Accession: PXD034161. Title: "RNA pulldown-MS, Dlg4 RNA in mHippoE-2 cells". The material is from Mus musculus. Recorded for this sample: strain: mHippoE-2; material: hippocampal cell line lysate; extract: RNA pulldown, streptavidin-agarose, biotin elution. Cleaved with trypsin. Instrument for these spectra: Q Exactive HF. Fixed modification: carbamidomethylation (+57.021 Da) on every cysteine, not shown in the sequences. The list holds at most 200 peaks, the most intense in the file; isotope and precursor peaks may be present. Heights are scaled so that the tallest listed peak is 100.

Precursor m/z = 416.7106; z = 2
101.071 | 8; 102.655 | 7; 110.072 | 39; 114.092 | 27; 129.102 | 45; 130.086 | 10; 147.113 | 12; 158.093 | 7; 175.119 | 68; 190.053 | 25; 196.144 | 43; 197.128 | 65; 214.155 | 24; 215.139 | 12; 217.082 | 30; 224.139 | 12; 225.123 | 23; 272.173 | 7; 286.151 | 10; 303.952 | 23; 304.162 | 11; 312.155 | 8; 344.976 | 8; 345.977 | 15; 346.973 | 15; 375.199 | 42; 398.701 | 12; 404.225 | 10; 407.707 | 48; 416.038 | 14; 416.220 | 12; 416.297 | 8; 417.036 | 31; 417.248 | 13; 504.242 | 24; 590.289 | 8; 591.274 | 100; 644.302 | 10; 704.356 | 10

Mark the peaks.
591.274 y5, 175.119 y1, 407.707 p-H2O++, 375.199 y3, 217.082 internal SE, 504.242 y4, 214.155 a2, 225.123 b2-NH3, 224.139 b2-H2O, 304.162 y2, 286.151 y2-H2O, 704.356 y6, 101.071 a1, 312.155 b3-NH3, 158.093 y1-NH3

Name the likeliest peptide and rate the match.
QLSEAER
How sure: secure, 99%
Other candidates: none